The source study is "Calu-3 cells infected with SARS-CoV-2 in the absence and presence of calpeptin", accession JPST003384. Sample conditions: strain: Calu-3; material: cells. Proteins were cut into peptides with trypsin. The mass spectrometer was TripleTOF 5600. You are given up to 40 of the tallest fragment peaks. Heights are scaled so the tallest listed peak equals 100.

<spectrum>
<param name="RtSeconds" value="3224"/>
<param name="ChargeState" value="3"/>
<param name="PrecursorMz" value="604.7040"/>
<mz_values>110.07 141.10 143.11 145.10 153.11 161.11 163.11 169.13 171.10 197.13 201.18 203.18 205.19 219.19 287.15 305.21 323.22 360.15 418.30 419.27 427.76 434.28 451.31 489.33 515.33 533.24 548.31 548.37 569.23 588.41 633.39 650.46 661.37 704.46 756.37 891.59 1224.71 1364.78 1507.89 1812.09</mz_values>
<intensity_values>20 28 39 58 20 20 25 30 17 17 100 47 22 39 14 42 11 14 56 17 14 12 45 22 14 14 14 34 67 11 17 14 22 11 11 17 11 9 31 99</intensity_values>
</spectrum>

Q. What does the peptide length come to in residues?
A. It contains 10 residues.

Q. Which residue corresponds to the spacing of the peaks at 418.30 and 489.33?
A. It works out to 71.03, which fits alanine (A) (residue mass 71.04).

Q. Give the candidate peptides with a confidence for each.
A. (+304.21)-IAVMELFRPK(+304.21), near certain, 99%

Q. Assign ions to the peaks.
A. 1812.09 precursor; 418.30 b1; 451.31 y1; 305.21 whole tag; 548.37 y2; 489.33 b2; 588.41 b3; 704.46 y3; 1224.71 y7

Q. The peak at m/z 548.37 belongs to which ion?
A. Peak at m/z 548.37, assigned y2: the last 2 residues (PK), charge 1+.

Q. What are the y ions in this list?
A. y1, y2, y3 and y7.

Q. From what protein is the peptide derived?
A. DNA damage-binding protein 1 (DDB1, Q16531), residues 61 to 70.